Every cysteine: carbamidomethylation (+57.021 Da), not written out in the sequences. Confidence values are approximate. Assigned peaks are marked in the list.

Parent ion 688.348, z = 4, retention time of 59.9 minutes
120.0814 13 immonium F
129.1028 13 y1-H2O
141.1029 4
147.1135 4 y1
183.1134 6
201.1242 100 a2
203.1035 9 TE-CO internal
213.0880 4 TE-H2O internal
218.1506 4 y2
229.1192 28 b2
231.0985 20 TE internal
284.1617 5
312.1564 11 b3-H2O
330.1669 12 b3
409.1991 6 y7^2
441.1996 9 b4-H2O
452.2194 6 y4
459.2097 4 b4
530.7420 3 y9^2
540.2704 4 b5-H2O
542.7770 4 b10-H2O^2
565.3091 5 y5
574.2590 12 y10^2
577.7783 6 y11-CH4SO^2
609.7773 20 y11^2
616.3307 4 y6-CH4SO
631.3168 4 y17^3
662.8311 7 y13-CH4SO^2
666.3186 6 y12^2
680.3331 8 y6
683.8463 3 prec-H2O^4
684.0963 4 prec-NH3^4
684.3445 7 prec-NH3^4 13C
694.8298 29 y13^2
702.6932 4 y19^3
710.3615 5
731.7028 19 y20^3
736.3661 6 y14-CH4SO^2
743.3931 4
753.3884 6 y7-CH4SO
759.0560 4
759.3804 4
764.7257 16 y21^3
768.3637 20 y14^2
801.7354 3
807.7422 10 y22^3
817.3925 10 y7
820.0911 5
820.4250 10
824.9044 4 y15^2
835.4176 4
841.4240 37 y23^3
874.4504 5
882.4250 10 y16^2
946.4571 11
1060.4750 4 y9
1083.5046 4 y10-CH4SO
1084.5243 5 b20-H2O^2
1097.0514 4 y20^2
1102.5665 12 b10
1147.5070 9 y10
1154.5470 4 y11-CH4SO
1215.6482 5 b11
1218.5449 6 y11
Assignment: DLTEVSTLKDLFGLASNEHDLSM[Oxidation]AK
Conf.: firm, 99%
Other contenders: nothing close
Modifications: oxidation on M23
Formula: C118H192N30O43S
Theoretical neutral mass: 2749.3480 Da
Matched intensity: 89%
Bonds covered: 20 of 24
Taxon: Homo sapiens
Precursor neutral mass: 2749.363 Da

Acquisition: Sample origin: Homo sapiens. Cleaved with trypsin. Note that fragmentation was by HCD.